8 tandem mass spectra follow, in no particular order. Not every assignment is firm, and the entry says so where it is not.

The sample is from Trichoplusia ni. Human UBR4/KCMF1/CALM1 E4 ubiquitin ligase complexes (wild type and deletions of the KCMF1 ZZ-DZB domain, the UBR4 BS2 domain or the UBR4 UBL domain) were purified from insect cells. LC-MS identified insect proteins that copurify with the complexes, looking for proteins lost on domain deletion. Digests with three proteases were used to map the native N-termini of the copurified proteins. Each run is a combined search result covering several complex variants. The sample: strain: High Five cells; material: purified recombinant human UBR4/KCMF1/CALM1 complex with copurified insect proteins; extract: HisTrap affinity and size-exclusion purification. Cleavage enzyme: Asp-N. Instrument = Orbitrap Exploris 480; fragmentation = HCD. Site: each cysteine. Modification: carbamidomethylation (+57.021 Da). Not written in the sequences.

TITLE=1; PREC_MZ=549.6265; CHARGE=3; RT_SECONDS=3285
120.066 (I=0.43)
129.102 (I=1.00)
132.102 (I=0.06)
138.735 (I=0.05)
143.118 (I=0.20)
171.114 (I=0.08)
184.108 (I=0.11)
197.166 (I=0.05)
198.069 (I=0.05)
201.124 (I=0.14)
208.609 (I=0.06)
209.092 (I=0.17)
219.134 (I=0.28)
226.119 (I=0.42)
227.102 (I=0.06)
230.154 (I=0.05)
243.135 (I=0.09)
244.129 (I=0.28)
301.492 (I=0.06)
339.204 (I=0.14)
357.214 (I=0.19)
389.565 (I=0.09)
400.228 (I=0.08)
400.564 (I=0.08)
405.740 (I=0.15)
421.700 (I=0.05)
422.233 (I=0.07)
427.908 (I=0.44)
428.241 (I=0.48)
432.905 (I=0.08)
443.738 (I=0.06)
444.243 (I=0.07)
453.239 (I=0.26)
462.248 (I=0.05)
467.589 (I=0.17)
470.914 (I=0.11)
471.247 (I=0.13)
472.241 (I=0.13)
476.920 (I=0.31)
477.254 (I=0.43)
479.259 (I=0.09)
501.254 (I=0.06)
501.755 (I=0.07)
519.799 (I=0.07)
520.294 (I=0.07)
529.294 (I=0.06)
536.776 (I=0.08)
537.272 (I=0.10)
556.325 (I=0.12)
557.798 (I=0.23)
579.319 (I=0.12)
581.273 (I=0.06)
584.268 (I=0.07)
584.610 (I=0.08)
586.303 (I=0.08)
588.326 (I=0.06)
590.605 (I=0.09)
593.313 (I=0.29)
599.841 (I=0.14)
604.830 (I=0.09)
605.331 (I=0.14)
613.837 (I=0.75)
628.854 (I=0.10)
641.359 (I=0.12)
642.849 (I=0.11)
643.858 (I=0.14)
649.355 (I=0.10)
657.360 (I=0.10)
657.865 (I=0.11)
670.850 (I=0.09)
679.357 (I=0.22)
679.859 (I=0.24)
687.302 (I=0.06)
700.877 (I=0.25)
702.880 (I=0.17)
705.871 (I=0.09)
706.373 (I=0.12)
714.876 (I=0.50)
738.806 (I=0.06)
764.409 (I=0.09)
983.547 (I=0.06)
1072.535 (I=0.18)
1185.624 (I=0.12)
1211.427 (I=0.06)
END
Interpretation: DKIDYKRLGHMAVT
Conf.: very strong
Lower-ranked matches: n/a
Source protein: Mediator of RNA polymerase II transcription subunit 18 (LOC113492523, A0A7E5VBX8)
Stretches of unproven order: D1-K2, Y5-H10
Peaks accounted for: 120.07 y1, 219.13 y2, 588.33 y10^2, 244.13 b2, 357.21 b3, 472.24 b4, 613.84 b10^2, 679.36 b11^2, 714.88 b12^2, 764.41 b13^2, 201.12 y2-H2O, 579.32 y10-H2O^2, 226.12 b2-H2O, 227.10 b2-NH3, 339.20 b3-H2O, 604.83 b10-H2O^2, 670.85 b11-NH3^2, 705.87 b12-H2O^2, 444.24 a4, 679.86 b11^2 iso1, 706.37 b12-H2O^2 iso1

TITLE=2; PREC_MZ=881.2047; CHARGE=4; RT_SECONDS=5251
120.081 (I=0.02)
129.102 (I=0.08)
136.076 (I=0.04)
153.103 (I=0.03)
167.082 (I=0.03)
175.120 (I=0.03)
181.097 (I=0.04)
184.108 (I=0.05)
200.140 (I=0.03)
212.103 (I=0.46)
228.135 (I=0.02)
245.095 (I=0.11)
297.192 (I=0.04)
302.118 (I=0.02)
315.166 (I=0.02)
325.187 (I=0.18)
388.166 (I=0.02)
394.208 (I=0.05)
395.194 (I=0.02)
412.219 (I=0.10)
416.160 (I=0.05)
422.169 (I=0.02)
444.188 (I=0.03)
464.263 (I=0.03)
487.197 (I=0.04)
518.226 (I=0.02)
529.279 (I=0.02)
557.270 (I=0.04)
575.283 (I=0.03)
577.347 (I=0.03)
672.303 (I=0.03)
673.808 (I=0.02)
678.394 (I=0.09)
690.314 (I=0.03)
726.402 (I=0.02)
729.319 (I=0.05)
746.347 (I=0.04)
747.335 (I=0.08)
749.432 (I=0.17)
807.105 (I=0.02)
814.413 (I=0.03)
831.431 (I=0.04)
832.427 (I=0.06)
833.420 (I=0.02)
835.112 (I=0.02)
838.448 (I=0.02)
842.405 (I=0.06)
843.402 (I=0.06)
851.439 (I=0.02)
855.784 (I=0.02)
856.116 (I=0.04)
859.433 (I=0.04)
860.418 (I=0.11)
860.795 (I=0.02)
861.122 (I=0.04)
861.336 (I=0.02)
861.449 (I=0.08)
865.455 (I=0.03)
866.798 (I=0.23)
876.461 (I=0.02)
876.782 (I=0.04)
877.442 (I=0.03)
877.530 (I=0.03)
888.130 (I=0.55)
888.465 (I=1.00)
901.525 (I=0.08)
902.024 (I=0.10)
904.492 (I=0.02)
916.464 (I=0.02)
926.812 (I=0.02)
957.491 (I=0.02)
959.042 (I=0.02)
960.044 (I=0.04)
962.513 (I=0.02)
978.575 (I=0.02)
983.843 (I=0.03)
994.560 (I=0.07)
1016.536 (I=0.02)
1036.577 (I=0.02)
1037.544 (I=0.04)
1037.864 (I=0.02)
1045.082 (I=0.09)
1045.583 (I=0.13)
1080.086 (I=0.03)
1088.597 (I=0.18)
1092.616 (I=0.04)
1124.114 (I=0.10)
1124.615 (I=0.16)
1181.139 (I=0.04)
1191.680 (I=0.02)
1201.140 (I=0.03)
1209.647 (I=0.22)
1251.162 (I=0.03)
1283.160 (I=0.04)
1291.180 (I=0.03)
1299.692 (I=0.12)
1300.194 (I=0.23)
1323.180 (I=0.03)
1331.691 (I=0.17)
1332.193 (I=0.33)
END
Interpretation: no confident match

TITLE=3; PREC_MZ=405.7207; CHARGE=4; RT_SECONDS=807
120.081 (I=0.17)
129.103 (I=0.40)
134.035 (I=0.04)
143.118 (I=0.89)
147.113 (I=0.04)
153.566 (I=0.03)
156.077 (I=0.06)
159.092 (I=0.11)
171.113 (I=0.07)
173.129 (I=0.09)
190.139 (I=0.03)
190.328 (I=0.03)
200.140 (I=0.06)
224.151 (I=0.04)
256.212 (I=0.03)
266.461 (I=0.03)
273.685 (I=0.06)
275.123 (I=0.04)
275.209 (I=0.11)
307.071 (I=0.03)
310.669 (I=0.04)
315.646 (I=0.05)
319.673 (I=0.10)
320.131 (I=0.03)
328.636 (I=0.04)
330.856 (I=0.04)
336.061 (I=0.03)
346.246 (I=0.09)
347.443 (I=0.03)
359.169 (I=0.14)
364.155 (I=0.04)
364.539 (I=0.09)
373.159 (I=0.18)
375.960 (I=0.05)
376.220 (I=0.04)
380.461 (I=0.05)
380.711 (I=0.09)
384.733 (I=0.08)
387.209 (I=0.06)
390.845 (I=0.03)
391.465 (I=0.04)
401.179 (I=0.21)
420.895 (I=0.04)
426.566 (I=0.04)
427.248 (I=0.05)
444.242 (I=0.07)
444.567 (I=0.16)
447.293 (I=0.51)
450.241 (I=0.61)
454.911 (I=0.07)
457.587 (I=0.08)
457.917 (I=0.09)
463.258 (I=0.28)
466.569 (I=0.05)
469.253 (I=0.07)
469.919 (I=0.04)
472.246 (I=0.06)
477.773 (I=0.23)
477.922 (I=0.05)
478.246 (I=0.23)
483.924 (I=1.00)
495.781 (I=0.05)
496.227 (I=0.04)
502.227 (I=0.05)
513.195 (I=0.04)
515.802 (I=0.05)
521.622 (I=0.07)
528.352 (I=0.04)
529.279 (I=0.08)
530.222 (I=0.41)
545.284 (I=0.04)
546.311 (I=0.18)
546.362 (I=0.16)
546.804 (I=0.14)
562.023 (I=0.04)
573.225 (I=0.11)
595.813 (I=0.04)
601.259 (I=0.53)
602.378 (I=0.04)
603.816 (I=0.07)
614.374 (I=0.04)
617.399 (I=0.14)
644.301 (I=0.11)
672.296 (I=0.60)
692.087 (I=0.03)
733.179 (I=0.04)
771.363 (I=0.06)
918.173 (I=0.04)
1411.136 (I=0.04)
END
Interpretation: not identified

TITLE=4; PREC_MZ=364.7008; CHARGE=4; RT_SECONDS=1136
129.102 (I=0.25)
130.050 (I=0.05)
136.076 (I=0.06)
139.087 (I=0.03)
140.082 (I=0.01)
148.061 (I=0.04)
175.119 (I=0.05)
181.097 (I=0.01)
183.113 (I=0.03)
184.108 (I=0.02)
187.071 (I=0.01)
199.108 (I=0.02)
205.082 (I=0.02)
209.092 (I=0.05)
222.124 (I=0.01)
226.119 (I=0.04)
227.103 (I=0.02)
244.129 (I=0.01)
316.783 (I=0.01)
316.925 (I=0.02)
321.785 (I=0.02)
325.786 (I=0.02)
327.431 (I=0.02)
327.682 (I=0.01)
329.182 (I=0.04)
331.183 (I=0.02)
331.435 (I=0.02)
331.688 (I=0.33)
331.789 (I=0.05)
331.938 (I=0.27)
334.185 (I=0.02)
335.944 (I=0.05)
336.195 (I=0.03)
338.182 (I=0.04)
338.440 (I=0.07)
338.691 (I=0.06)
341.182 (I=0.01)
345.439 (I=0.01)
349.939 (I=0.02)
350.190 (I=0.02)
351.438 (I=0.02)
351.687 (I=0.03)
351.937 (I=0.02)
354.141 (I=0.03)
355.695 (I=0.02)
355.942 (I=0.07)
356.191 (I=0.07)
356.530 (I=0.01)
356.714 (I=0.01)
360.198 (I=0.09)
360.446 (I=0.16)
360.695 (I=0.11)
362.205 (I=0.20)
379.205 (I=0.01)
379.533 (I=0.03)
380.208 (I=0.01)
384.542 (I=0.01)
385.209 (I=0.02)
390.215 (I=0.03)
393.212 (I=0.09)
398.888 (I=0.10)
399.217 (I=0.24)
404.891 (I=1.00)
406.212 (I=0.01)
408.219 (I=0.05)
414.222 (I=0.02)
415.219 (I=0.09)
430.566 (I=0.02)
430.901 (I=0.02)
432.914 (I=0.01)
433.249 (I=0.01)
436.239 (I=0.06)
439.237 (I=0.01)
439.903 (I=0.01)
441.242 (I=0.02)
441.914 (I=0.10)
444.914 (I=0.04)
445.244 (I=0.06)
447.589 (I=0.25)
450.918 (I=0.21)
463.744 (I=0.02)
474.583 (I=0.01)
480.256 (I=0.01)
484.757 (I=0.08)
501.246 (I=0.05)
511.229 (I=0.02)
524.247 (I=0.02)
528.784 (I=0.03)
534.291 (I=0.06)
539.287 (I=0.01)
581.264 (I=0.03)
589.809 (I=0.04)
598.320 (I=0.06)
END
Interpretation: DKQVRTARYYR
Conf.: strong
Lower-ranked matches: n/a
Source protein: Ankyrin repeat domain-containing protein 17 isoform X1 (LOC113496677, A0A7E5VUF2)
Stretches of unproven order: V4-R5, T6-R8
Peaks accounted for: 175.12 y1, 338.18 y2, 501.25 y3, 415.22 y6^2, 362.21 y8^3, 404.89 y9^3, 447.59 y10^3, 335.94 y10^4, 244.13 b2, 406.21 y6-H2O^2, 484.76 y7-NH3^2, 534.29 y8-NH3^2, 598.32 y9-NH3^2, 226.12 b2-H2O, 227.10 b2-NH3, 356.19 b6-NH3^2, 360.20 p-H2O^4, 360.45 p-NH3^4, 136.08 imm. Y, 336.20 y10^4 iso1, 360.70 p-NH3^4 iso1

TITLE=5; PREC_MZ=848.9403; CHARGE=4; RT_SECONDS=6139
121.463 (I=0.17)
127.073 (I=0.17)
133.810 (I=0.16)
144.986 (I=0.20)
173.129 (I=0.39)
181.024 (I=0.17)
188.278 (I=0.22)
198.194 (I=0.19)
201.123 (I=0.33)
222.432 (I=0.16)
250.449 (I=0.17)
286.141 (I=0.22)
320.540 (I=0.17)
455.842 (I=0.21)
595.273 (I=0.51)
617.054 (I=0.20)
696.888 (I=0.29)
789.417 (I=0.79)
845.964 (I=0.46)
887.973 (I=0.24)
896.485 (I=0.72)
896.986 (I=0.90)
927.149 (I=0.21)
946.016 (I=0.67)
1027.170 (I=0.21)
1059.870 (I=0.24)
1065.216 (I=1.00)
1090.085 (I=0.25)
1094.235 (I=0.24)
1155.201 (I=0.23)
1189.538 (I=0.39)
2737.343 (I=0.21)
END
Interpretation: no peptide assigned

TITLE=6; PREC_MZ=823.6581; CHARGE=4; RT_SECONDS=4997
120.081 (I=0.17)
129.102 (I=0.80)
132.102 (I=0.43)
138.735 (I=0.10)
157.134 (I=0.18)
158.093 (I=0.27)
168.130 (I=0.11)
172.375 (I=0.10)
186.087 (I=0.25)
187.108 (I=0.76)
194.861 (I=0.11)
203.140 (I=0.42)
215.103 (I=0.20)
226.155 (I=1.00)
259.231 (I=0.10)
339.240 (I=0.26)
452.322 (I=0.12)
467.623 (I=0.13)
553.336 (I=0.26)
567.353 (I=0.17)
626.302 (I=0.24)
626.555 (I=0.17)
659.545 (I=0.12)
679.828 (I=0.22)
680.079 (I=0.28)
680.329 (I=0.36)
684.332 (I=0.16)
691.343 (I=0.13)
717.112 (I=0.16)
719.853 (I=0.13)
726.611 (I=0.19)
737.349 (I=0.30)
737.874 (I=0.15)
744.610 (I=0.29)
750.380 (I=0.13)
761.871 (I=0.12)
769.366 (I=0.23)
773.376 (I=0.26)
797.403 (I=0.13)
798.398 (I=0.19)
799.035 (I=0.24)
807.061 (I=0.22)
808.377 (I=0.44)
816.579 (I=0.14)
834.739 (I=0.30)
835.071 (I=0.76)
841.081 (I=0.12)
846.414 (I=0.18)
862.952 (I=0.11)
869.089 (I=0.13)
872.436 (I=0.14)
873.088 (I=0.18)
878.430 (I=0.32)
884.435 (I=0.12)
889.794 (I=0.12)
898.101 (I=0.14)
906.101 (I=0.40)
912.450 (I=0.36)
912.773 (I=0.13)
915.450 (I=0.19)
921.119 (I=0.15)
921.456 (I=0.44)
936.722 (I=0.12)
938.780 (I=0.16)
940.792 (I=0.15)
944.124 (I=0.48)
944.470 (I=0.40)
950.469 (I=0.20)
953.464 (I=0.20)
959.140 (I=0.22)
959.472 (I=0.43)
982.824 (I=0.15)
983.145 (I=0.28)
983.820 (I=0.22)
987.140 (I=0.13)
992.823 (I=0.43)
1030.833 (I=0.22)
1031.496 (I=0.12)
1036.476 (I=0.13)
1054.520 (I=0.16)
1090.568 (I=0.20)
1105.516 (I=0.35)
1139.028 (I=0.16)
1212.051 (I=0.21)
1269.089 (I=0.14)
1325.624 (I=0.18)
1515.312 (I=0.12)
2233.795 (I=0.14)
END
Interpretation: none found

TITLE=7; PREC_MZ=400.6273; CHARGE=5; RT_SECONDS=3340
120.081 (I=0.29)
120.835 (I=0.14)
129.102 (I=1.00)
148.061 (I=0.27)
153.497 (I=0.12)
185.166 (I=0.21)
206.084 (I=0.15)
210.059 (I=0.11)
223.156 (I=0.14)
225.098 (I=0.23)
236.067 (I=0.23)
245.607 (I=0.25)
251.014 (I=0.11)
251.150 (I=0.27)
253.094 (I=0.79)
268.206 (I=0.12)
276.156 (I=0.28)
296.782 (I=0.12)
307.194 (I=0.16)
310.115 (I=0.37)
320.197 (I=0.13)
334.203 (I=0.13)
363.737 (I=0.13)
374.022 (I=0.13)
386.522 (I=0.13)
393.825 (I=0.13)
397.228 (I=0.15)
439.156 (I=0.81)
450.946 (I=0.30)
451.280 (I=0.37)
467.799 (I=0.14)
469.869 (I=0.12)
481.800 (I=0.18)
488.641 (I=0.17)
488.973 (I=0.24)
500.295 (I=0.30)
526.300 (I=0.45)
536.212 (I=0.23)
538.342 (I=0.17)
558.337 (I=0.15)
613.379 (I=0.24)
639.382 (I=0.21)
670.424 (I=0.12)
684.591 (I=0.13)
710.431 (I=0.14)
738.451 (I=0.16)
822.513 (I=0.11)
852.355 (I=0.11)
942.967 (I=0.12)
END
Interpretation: DHGEPLGRGTKIVLHIKE
Conf.: very strong
Lower-ranked matches: n/a
Source protein: Heat shock protein 83 (LOC113496266, A0A7E5VSK5)
Stretches of unproven order: D1-H2, G7-I12, H15-I16
Peaks accounted for: 148.06 y1, 276.16 y2, 526.30 y4, 639.38 y5, 320.20 y5^2, 738.45 y6, 450.95 y12^3, 488.64 y13^3, 253.09 b2, 310.12 b3, 439.16 b4, 536.21 b5, 225.10 a2, 223.16 int. LH-CO, 251.15 int. LH, 451.28 y12^3 iso1, 488.97 y13^3 iso1

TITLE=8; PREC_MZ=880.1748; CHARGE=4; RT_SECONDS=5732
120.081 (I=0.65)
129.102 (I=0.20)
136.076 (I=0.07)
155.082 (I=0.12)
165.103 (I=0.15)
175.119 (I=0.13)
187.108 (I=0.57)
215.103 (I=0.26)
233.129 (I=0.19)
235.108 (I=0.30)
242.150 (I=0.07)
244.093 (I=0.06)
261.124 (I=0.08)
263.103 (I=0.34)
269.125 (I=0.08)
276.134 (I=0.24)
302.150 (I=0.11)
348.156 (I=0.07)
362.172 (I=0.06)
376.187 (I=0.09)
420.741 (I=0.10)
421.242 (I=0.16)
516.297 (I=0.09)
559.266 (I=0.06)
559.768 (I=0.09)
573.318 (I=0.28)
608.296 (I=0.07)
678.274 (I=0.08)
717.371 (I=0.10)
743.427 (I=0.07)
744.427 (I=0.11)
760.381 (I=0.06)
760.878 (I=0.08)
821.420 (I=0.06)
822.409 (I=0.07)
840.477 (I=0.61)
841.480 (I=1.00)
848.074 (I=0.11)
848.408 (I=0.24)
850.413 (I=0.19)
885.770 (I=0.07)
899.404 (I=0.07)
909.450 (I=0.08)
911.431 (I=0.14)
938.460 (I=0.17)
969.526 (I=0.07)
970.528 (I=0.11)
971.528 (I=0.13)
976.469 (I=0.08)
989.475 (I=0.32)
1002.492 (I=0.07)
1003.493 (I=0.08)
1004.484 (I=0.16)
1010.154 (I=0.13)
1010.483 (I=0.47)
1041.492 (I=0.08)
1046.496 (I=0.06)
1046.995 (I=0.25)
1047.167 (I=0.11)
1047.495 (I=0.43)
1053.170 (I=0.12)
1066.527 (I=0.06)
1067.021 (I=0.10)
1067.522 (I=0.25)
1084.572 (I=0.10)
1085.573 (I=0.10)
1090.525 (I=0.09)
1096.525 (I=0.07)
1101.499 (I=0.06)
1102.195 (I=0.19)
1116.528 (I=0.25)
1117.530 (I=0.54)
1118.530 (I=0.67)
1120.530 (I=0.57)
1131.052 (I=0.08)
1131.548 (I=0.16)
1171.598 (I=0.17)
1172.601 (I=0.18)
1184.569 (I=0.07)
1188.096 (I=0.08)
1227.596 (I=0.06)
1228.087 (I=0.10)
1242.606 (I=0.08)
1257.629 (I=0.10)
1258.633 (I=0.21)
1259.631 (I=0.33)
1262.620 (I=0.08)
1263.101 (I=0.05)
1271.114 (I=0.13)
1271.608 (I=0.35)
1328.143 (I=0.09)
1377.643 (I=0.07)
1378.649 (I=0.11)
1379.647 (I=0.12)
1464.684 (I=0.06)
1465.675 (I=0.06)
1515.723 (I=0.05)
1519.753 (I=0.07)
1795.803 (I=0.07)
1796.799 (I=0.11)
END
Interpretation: DVFQTDSAISSKFNGVSAGNGRTGEERYLEPW
Conf.: strong
Lower-ranked matches: n/a
Source protein: Ataxin-2 homolog isoform X1 (LOC113503090, A0A7E5WK36)
Stretches of unproven order: D1-V2, D6-I9, S11-F13, G15-V16, S17-E30, P31-W32
Peaks accounted for: 302.15 y2, 911.43 y16^2, 989.48 y18^2, 1046.50 y19^2, 1227.60 y22^2, 1271.11 y23^2, 976.47 y27^3, 1010.15 y28^3, 215.10 b2, 362.17 b3, 1004.48 b20-H2O^2, 187.11 a2, 120.08 imm. F, 136.08 imm. Y, 1010.48 y28^3 iso1, 1228.09 y22^2 iso1, 1271.61 y23^2 iso1